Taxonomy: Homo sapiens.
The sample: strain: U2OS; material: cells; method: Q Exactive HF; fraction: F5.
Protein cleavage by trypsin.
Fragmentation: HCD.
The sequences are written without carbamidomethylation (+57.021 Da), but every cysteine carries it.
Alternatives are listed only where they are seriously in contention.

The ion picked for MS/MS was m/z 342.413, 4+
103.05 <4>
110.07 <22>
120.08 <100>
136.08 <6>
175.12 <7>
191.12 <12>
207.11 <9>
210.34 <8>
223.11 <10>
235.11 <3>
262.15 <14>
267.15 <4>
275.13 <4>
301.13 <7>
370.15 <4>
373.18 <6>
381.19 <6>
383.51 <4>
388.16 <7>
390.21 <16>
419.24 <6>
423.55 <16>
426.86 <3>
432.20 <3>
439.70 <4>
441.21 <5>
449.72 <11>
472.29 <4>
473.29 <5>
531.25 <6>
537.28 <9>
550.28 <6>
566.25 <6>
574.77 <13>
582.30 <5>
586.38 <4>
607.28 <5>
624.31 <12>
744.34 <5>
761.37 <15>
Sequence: AFSYHHSFQSR, 99%
Molecular formula: C62H83N19O17 | Theoretical neutral mass: 1365.6214 Da | Share of listed intensity explained: 79% | From protein: Zinc finger protein 563 (ZNF563, Q8TA94) | Location: 149-159 | Protein's organism: Homo sapiens | Observed mass: 1365.623 Da | Residues the ladder does not order: A1-F2
Peak identities:
103.05 <4> = unassigned
110.07 <22> = imm H
120.08 <100> = imm F
136.08 <6> = imm Y
175.12 <7> = y1
191.12 <12> = a2
207.11 <9> = FS-CO internal
210.34 <8> = unassigned
223.11 <10> = unassigned
235.11 <3> = FS internal
262.15 <14> = y2
267.15 <4> = unassigned
275.13 <4> = HH internal
301.13 <7> = YH internal
370.15 <4> = SYH-H2O internal
373.18 <6> = y3-NH3
381.19 <6> = y6(2+)
383.51 <4> = y9(3+)
388.16 <7> = SYH internal
390.21 <16> = y3
419.24 <6> = unassigned
423.55 <16> = unassigned
426.86 <3> = unassigned
432.20 <3> = unassigned
439.70 <4> = unassigned
441.21 <5> = y7-NH3(2+)
449.72 <11> = y7(2+)
472.29 <4> = unassigned
473.29 <5> = unassigned
531.25 <6> = y8(2+)
537.28 <9> = y4
550.28 <6> = unassigned
566.25 <6> = y9-NH3(2+)
574.77 <13> = y9(2+)
582.30 <5> = unassigned
586.38 <4> = unassigned
607.28 <5> = y5-NH3
624.31 <12> = y5
744.34 <5> = y6-NH3
761.37 <15> = y6